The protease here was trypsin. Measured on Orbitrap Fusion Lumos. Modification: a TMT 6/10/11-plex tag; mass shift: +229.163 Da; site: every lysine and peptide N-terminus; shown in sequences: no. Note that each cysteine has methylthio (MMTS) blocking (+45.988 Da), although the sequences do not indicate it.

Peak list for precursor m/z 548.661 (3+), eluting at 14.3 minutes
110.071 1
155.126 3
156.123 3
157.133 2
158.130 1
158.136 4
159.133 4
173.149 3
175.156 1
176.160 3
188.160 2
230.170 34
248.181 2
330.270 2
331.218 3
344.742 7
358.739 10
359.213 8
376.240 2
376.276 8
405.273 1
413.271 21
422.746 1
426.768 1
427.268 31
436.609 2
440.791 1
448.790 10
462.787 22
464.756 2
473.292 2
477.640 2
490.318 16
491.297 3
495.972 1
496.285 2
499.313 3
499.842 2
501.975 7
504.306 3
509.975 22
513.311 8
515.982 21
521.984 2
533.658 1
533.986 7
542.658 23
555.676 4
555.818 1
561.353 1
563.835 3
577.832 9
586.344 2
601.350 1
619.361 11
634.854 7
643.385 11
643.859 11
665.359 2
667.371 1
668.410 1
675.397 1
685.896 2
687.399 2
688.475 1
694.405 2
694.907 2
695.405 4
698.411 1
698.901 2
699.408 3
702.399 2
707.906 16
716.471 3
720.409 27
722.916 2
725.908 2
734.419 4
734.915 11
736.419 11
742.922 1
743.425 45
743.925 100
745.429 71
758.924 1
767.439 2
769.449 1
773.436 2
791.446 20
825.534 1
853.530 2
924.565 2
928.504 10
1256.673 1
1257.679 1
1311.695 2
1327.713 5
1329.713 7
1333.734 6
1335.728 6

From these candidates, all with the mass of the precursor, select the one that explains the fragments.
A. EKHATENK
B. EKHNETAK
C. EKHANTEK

EKHATENK, choice A. Counting the matched b and y ions gives 18 for A, 11 for B and 14 for C.

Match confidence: 0.99
Assigned peaks: {"110.071": "imm H", "230.170": "cleaved tag", "331.218": "a1+", "358.739": "b2++", "359.213": "b1+", "376.276": "y1+", "427.268": "b3++", "462.787": "b4++", "464.756": "y6++", "473.292": "y2-NH3+", "490.318": "y2+", "504.306": "b5-H2O++", "513.311": "b5++", "542.658": "prec-H2O+++", "577.832": "b6++", "601.350": "y3-H2O+", "619.361": "y3+", "634.854": "b7++", "643.385": "y7++", "688.475": "a2+", "702.399": "y4-H2O+", "716.471": "b2+", "720.409": "y4+", "773.436": "y5-H2O+", "791.446": "y5+", "825.534": "a3+", "853.530": "b3+", "924.565": "b4+", "928.504": "y6+"}